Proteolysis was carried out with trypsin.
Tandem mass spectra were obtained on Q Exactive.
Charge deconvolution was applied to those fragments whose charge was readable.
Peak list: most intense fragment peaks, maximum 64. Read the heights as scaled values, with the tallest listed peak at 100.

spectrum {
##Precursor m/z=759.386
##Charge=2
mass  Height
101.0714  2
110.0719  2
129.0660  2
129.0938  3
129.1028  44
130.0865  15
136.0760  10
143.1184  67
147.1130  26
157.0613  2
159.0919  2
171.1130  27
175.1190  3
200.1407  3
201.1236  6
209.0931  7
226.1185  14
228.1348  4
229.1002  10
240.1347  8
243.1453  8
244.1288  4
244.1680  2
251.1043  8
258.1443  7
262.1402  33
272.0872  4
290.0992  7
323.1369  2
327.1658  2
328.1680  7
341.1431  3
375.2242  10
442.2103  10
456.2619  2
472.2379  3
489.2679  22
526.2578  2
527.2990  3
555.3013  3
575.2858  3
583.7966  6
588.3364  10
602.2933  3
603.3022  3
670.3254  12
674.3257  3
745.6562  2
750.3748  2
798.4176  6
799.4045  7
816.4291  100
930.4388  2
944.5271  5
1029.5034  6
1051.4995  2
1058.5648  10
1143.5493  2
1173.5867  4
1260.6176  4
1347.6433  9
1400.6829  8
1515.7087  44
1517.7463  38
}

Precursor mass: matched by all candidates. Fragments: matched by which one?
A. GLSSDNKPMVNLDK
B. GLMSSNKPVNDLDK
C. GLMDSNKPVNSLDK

Choose A, GLSSDNKPMVNLDK. The number of matched b and y ions is 18 for A, 7 for B and 7 for C.

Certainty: secure
Fragment ions: 129.1028 is y1-H2O, 130.0865 is y1-NH3, 143.1184 is a2, 147.1130 is y1, 171.1130 is b2, 200.1407 is NL-CO internal, 201.1236 is LS internal, 228.1348 is NL internal, 229.1002 is PM internal, 240.1347 is b3-H2O, 243.1453 is NK internal, 244.1288 is y2-H2O, 258.1443 is b3, 262.1402 is y2, 272.0872 is SSD-H2O internal, 290.0992 is SSD internal, 327.1658 is b4-H2O, 328.1680 is PMV internal, 375.2242 is y3, 442.2103 is PMVN internal, 456.2619 is KPMV internal, 472.2379 is y4-NH3, 489.2679 is y4, 588.3364 is y5, 670.3254 is PMVNLD internal, 674.3257 is y12^2, 750.3748 is precursor-H2O^2, 798.4176 is y7-H2O, 799.4045 is b8, 816.4291 is y7, 930.4388 is b9, 944.5271 is y8, 1029.5034 is b10, 1058.5648 is y9, 1143.5493 is b11, 1173.5867 is y10, 1260.6176 is y11, 1347.6433 is y12